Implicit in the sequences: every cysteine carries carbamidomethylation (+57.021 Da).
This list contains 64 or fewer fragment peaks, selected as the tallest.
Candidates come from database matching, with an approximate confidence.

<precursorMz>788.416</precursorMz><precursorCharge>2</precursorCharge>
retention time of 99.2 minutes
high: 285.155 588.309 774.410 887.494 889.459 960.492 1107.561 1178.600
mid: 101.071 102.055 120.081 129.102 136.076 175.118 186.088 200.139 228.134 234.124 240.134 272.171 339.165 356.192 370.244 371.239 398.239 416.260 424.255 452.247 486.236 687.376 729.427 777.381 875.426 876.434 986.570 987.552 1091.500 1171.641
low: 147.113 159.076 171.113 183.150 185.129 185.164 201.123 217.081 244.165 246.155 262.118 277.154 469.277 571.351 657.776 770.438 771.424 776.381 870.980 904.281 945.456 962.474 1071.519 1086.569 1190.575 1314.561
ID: LGNLAFACGTSIVPR
Confidence in the match: 99%
Chemical formula: C69H114N20O20S
Monoisotopic mass: 1574.8239 Da
Matched intensity: 50%
Bond coverage: 11 of 14
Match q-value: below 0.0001
Stretches of unproven order: L1-G2, G9-T10, S11-I12
Fragment ions:
175.118: y1
272.171: y2
371.239: y3
571.351: y5
729.427: y7
889.459: y8
960.492: y9
1107.561: y10
1178.600: y11
171.113: b2
285.155: b3
398.239: b4
469.277: b5
687.376: b7
452.247: b5-NH3
370.244: a4
159.076: internal GT
185.129: internal LA
200.139: internal NL-CO
201.123: internal SI
228.134: internal NL
356.192: internal GNLA
120.081: Imm-F
Probable second peptide in the scan: NFGKEAEVSEVGQVLSVGDGIAR (3+, m/z 787.74): y2 246.155, b2 262.118, y4 416.260, y6 588.309, y8 774.410, b8 875.426, y9 887.494, b10 1091.500, y12 1171.641, b11 1190.575

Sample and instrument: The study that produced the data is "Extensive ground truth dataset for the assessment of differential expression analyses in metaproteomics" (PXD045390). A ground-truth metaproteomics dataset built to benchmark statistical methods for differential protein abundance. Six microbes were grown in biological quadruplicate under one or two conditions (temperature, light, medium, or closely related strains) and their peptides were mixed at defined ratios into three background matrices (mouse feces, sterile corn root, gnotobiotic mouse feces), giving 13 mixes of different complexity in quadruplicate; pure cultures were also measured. Proteins were subjected to digestion with trypsin. Data were collected with HCD fragmentation on Orbitrap Exploris 480.